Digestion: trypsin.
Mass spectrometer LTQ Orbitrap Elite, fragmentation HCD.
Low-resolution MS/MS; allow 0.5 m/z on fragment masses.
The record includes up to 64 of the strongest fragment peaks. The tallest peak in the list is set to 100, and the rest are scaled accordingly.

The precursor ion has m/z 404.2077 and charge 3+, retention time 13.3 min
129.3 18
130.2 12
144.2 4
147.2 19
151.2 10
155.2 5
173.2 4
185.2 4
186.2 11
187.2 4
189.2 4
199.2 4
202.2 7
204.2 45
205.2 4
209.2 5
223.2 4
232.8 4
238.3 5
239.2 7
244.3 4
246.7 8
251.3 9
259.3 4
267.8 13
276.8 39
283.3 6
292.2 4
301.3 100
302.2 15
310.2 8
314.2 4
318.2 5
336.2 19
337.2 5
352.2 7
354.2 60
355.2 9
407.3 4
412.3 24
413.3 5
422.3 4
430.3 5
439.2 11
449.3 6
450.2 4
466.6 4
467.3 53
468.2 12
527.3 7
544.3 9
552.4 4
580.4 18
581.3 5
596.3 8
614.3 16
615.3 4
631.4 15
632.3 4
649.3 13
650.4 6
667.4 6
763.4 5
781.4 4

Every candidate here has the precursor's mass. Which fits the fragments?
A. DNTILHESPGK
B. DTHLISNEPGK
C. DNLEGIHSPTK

B, namely DTHLISNEPGK. Matching b and y ions: 6 for A, 12 for B and 2 for C.

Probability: 99%
Assignments: 301.3 (y3), 354.2 (b3), 467.3 (b4), 204.2 (y2), 412.3 (y4-18), 336.2 (b3-18), 147.2 (y1), 580.4 (b5), 129.3 (y1-18), 614.3 (y6-17), 631.4 (y6), 468.2 (b4 isotope), 439.2 (a4), 186.2 (y2-18), 151.2 (y3^2+), 544.3 (y5), 355.2 (b3 isotope), 667.4 (b6), 449.3 (b4-18), 283.3 (y3-18), 430.3 (y4), 763.4 (b7-18), 581.3 (b5 isotope), 615.3 (y6-17 isotope), 632.3 (y6 isotope), 781.4 (b7), 189.2 (a2)